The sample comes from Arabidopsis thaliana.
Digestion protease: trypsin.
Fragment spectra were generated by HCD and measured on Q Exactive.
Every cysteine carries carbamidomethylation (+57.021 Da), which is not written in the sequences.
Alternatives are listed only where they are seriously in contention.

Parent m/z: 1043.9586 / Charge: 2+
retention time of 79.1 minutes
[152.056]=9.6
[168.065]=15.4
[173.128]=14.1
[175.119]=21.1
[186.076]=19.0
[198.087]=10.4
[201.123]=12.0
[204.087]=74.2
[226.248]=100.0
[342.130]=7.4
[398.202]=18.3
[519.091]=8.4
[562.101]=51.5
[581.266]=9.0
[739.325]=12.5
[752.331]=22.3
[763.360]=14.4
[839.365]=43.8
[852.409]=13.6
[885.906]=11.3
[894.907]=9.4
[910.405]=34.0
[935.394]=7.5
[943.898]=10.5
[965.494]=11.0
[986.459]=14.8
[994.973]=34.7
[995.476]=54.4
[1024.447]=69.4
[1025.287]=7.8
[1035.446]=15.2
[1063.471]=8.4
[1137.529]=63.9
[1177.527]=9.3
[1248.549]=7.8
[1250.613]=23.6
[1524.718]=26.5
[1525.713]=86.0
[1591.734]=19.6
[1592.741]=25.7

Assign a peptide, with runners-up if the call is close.
SIQS[+79.9663]PDEIINASGNYQDR (99%)

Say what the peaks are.
| m/z | ion |
|---|---|
| 173.128 | a2 |
| 175.119 | y1 |
| 201.123 | b2 |
| 342.130 | int(PDE) |
| 398.202 | b4-H3PO4 |
| 581.266 | y4 |
| 739.325 | b7-H3PO4 |
| 752.331 | y6 |
| 839.365 | y7 |
| 852.409 | b8-H3PO4 |
| 894.907 | y16-H3PO4(2+) |
| 910.405 | y8 |
| 935.394 | y16-NH3(2+) |
| 943.898 | y16(2+) |
| 965.494 | b9-H3PO4 |
| 994.973 | precursor-H3PO4(2+) |
| 995.476 | precursor-H3PO4(2+) iso1 |
| 1024.447 | y9 |
| 1035.446 | precursor-NH3(2+) |
| 1063.471 | b9 |
| 1137.529 | y10 |
| 1248.549 | b11 |
| 1250.613 | y11 |
| 1591.734 | y14 |
| 1592.741 | y14 iso1 |

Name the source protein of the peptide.
E3 ubiquitin-protein ligase ATL15 (ATL15, Q9SK92), residues 325 to 342.

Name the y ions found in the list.
y1, y4, y6, y7, y8, y9, y10, y11, y14 and y16.